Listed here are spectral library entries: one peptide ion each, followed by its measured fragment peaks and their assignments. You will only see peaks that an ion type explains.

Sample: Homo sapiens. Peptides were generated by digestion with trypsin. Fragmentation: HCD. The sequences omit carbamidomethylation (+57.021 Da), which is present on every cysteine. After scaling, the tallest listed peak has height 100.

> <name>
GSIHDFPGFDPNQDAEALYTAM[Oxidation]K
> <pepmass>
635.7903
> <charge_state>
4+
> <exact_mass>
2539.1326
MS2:
110.071[14] [imm H]
120.081[100] [imm F]
129.102[24] [y1-18]
136.076[47] [imm Y]
147.113[14] [y1]
155.082[19] [PG internal]
201.087[13] [AE internal]
212.103[34] [PN internal]
230.150[18] [a3]
253.093[14] [HD internal]
276.137[9] [y2-18]
294.148[40] [y2]
301.187[18] [y3-64]
340.161[19] [PNQ internal]
365.186[20] [y3]
395.203[15] [b4]
402.235[35] [y4-64]
406.190[16] [b8^2]
417.176[42] [DFPG internal]
455.188[33] [DPNQ internal]
466.233[53] [y4]
510.230[50] [b5]
565.298[48] [y5-64]
611.284[26] [y5-18]
629.298[96] [y5]
657.298[69] [b6]
678.377[19] [y6-64]
742.377[25] [y6]
811.374[36] [b8]
813.410[17] [y7]
878.461[9] [y8-64]
942.450[12] [y8]
958.436[14] [b9]
1064.525[9] [y10-64]
1073.468[41] [b10]
END
How sure: confident, 99%